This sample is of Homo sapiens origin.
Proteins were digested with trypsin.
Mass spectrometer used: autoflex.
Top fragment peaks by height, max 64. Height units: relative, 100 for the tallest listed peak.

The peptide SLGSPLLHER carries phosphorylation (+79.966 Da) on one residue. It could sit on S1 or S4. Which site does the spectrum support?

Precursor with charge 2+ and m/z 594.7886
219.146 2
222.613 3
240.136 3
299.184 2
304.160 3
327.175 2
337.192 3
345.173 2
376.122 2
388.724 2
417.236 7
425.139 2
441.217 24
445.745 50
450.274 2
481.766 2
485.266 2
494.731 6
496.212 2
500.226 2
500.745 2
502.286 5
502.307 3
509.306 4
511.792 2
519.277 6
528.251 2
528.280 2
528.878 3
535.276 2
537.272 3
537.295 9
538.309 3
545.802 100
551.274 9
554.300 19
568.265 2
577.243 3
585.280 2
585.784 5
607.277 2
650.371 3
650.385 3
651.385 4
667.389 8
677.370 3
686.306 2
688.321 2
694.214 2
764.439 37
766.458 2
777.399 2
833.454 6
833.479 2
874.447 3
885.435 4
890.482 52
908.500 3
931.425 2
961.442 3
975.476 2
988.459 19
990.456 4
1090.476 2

Modification at S4 explains y8²⁺ at 494.731, y9²⁺ at 551.274 and y8 at 988.459; modification at S1 does not. The modification resides on S4; written in full, SLGS[Phospho]PLLHER.

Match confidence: confident
Marked peaks:
545.802: precursor-H3PO4²⁺
890.482: y8-H3PO4
445.745: y8-H3PO4²⁺
764.439: y6
441.217: y3
554.300: y4
988.459: y8
551.274: y9²⁺
537.295: b6-H3PO4
667.389: y5
417.236: y7-H3PO4²⁺
494.731: y8²⁺
833.454: y7-H3PO4
585.784: precursor-H2O²⁺
502.286: y9-H3PO4²⁺
885.435: b8
650.371: y5-NH3
304.160: y2
537.272: y4-NH3
240.136: b3-H2O
650.385: b7-H3PO4
425.139: b4
931.425: y7